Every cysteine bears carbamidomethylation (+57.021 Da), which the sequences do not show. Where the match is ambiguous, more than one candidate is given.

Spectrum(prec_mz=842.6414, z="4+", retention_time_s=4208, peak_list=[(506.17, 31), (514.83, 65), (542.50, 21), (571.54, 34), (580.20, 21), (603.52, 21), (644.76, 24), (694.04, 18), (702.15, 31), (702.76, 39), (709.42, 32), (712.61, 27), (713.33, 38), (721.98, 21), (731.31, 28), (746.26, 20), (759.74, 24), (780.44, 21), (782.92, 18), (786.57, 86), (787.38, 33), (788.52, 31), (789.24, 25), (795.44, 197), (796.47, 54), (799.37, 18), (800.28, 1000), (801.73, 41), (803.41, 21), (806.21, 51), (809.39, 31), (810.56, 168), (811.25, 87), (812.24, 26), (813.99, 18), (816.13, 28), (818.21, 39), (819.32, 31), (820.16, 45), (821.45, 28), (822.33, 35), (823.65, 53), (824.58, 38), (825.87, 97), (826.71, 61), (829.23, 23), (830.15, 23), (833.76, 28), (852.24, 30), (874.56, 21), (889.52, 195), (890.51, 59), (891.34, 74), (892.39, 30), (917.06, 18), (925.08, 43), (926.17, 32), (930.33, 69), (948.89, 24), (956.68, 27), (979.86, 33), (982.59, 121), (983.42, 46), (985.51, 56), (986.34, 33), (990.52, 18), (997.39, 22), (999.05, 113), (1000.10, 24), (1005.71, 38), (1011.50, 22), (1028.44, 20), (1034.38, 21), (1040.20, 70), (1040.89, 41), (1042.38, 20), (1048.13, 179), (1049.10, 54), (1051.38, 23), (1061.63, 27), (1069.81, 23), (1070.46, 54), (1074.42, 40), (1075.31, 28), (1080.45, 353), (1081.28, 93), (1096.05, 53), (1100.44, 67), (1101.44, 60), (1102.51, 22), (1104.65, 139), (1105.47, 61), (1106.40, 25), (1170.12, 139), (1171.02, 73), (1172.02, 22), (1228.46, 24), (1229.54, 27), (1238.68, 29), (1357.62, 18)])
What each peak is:
y6 709.42
y7 +I 822.33
y8 +Y 985.51
y9 +D 1100.44
y11 +EK 1357.62
y14²⁺ +PYC 889.52
y16²⁺ +GE 982.59
y18²⁺ +ED 1104.65
y19²⁺ +M 1170.12
y25³⁺ 999.05
y26³⁺ +F 1048.13
y27³⁺ +P 1080.45
b8 891.34
b9 +H 1028.44
b14²⁺ 795.44
b8 13C 892.39
y8 13C 986.34
Best hit: KPFGNSLFHMEDGEPYCEKDYINLFSTK selected as M+1 (very likely)
Elemental formula: C152H220N36O47S2; Monoisotopic mass: 3365.5373 Da; Measured neutral mass: 3366.536 Da (M+1 peak); Order taken from the database: G4-F8, E11-D12, G13-E14, P15-C17, E18-K19, N23-K28

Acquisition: Proteolysis: trypsin. MS2 fragmentation method: CID. Fragments were measured at unit resolution, so match them within 0.5 m/z.